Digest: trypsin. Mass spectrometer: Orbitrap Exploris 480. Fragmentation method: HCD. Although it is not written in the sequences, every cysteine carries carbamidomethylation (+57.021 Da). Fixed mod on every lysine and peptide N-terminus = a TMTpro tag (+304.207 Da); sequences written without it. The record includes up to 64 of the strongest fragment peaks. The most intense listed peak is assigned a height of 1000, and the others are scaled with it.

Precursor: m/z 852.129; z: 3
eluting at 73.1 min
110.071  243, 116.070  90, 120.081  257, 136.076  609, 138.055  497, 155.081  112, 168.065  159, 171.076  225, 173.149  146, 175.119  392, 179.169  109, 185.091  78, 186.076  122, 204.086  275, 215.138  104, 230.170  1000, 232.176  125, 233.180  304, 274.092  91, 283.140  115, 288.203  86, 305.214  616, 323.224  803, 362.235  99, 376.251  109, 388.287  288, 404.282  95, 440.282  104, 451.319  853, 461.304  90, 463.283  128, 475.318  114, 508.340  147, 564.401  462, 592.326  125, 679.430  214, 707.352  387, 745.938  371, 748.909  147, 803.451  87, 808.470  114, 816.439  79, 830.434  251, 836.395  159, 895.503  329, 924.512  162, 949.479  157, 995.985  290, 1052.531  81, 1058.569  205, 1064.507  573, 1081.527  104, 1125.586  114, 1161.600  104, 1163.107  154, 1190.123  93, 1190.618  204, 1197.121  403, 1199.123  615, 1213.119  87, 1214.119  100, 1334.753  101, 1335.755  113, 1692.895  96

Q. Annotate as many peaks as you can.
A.
136.08  imm Y
305.21  intact tag
362.24  b1
451.32  y1
463.28  b2
564.40  y2
592.33  b3
679.43  y3
707.35  b4
745.94  y7^2
748.91  b8^2
803.45  y8^2
808.47  y4
830.43  b9^2
836.40  b5
895.50  y5
924.51  y10^2
949.48  b6
995.99  b12^2
1052.53  b13^2
1058.57  y6
1064.51  b7

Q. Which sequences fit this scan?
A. GTEDELDKYSEDLK
Match probability: 99%

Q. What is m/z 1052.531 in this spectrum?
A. Peak m/z 1052.531 -> b13^2: the first 13 residues (GTEDELDKYSEDL), charge 2+.

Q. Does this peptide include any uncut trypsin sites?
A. The chain stayed uncut after K8, which makes 1.

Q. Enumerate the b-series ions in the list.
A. b1, b2, b3, b4, b5, b6, b7, b8, b9, b12 and b13.